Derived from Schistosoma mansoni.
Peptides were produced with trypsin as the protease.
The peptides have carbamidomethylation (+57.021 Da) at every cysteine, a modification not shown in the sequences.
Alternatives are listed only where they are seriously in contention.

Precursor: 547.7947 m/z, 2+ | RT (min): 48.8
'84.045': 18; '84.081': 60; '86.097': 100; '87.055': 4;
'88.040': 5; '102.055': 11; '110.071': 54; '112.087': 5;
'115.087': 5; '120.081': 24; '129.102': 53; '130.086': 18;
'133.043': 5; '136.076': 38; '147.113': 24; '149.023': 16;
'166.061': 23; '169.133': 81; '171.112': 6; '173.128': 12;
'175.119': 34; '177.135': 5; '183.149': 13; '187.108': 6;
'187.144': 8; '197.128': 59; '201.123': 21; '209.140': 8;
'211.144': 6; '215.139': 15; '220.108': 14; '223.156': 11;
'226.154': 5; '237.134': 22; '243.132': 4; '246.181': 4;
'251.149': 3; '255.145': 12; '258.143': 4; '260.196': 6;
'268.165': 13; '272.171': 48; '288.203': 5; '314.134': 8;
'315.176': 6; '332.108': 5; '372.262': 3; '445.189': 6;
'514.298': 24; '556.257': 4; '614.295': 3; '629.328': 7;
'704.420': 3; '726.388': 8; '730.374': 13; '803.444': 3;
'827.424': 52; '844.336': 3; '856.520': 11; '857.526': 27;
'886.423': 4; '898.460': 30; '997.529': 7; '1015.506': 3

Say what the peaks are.
175.119 -> y1 +R | 272.171 -> y2 +P | 514.298 -> y4 +IE | 629.328 -> y5 +D | 730.374 -> y6 +T | 827.424 -> y7 +P | 898.460 -> y8 +A | 997.529 -> y9 +V | 197.128 -> b2 +PV | 268.165 -> b3 +A | 255.145 -> y2-NH3 | 169.133 -> a2 | 171.112 -> internal VA | 215.139 -> internal IE-CO | 243.132 -> internal IE | 314.134 -> internal PTD | 556.257 -> internal PTDIE | 84.045 -> Imm-E-H2O | 86.097 -> Imm-L/I | 88.040 -> Imm-D | 102.055 -> Imm-E | 112.087 -> Imm-R-NH3

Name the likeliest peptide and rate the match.
PVAPTDIEPR
ID confidence: very strong, 99%

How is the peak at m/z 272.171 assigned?
Peak at m/z 272.171, assigned y2: the last 2 residues (PR), charge 1+.